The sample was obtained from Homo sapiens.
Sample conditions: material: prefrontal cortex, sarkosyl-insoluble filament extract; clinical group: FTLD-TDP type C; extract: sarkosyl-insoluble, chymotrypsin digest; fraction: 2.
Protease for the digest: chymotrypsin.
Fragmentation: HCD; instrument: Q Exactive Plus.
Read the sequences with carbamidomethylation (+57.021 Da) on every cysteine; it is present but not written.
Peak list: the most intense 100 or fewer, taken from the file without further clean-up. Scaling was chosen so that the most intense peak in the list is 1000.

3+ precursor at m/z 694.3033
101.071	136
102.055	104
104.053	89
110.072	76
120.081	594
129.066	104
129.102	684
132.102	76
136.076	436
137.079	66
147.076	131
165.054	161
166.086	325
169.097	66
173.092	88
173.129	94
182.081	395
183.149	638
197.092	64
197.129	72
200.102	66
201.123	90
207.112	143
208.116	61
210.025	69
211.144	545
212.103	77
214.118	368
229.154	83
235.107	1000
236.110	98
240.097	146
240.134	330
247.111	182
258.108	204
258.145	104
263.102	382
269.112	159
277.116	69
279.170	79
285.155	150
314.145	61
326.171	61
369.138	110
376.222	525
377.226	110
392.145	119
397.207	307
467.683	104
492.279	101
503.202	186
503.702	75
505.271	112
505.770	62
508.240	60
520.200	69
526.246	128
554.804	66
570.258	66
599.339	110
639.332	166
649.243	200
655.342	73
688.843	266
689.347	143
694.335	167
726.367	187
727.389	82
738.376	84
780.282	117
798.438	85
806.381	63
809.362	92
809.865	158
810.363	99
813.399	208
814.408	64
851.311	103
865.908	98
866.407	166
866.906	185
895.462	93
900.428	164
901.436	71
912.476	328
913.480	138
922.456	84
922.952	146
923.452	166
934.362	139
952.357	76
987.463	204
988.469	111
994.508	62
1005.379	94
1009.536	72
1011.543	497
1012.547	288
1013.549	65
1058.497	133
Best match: DFEQEMATAASSSSLEKSY
Probability correct: 99%
Calculated mass: 2079.8943 Da
Mass error: -3.0 ppm
Bonds covered: 17 of 18
Measured neutral mass: 2079.888 Da
Residues the ladder does not order: D1-F2
Annotation: 235.107 a2, 120.081 imm(F), 136.076 imm(Y), 182.081 y1, 263.102 b2, 397.207 y3, 813.399 y7, 987.463 y9, 649.243 b5, 726.367 y6, 639.332 y5, 900.428 y8, 269.112 y2, 934.362 b8-H2O, 101.071 imm(Q), 1058.497 y10, 526.246 y4, 392.145 b3, 780.282 b6, 988.469 y9 isotope, 102.055 imm(E), 851.311 b7, 236.110 a2 isotope, 1005.379 b9-H2O, 104.053 imm(M), 952.357 b8, 901.436 y8 isotope, 520.200 b4, 137.079 imm(Y) isotope, 814.408 y7 isotope, 508.240 y4-H2O